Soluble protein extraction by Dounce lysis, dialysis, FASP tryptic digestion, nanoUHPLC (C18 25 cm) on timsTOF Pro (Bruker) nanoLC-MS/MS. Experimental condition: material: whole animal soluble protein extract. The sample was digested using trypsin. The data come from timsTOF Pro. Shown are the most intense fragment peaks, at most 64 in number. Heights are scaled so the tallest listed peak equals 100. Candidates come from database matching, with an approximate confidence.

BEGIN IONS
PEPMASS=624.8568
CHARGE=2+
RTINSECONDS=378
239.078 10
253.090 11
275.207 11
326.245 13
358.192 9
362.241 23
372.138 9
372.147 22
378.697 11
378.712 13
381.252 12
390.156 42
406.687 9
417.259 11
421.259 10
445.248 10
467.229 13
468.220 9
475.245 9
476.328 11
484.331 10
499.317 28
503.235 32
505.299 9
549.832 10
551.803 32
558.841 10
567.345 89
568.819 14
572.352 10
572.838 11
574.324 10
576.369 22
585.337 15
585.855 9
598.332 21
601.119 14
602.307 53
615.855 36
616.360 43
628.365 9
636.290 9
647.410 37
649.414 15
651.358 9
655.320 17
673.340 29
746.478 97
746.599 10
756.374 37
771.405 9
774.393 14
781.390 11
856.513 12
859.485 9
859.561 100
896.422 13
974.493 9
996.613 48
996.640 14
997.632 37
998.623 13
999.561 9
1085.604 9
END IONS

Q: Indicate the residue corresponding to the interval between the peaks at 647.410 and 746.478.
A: The separation is 99.068, consistent with valine (V) at residue mass 99.068.

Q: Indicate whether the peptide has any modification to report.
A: None.

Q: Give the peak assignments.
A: 275.207 = y2 +KK; 362.241 = y3 +S; 576.369 = y5 +TI; 647.410 = y6 +A; 746.478 = y7 +V; 859.561 = y8 +L; 996.613 = y9 +H; 567.345 = y10++ +H; 253.090 = b2 +DH; 390.156 = b3 +H; 503.235 = b4 +L; 602.307 = b5 +V; 673.340 = b6 +A; 774.393 = b7 +T; 974.493 = b9 +IS; 551.803 = b10++ +K; 558.841 = y10-NH3++; 372.138 = b3-H2O; 655.320 = b6-H2O; 756.374 = b7-H2O; 378.697 = b7-H2O++; 615.855 = precursor-H2O++; 421.259 = int(HLVA); 616.360 = precursor-H2O++ 13C

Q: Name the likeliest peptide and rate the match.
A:
1) DHHLVATISKK [99%]

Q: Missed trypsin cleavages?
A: Yes, 1; the enzyme did not cut after K10.